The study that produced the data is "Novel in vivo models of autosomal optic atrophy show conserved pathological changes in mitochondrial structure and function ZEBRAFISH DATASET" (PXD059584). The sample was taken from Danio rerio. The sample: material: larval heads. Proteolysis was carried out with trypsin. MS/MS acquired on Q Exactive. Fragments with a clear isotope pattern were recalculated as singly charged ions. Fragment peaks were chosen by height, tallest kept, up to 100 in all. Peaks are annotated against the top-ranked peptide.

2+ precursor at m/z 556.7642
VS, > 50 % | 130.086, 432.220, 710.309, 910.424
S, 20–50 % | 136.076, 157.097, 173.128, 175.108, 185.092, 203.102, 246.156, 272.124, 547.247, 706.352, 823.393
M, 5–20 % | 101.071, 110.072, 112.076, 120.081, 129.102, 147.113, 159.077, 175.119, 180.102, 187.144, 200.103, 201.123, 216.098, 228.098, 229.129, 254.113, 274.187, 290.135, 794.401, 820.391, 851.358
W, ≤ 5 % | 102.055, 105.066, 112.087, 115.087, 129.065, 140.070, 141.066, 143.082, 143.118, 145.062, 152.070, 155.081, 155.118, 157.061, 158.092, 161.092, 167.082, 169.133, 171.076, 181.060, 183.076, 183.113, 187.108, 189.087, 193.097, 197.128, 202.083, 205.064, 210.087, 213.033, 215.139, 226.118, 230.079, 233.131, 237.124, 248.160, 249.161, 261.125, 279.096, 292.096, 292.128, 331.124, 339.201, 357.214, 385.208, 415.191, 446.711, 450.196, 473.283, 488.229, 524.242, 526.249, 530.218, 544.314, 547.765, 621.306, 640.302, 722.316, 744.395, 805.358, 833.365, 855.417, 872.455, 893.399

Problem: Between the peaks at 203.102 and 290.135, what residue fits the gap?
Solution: Taking the difference yields 87.033, in agreement with serine (S), residue mass 87.032.

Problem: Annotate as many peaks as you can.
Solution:
mz,ion
175.119,y1
246.156,y2
432.220,y4
547.247,y5
710.309,y6
823.393,y7
910.424,y8
203.102,b2
290.135,b3
158.092,y1-NH3
229.129,y2-NH3
415.191,y4-NH3
530.218,y5-NH3
893.399,y8-NH3
446.711,y8-H2O 2+
185.092,b2-H2O
272.124,b3-H2O
385.208,b4-H2O
175.108,a2
547.765,parent-H2O 2+
161.092,internal-TS-CO
171.076,internal-TS-H2O
173.128,internal-SL-CO
183.113,internal-SL-H2O
189.087,internal-TS
201.123,internal-SL
279.096,internal-YD
102.055,imm(E)
112.087,imm(R-NH3)
136.076,imm(Y)

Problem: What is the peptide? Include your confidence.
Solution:
  TTSLYDGEAR [0.99]

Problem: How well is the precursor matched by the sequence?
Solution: -0.6 ppm, based on a calculated m/z of 556.7646.

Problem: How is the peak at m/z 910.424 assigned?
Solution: The annotation at m/z 910.424 is y8, which stands for the last 8 residues (SLYDGEAR), charge 1+.

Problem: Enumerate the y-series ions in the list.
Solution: y1, y2, y4, y5, y6, y7 and y8.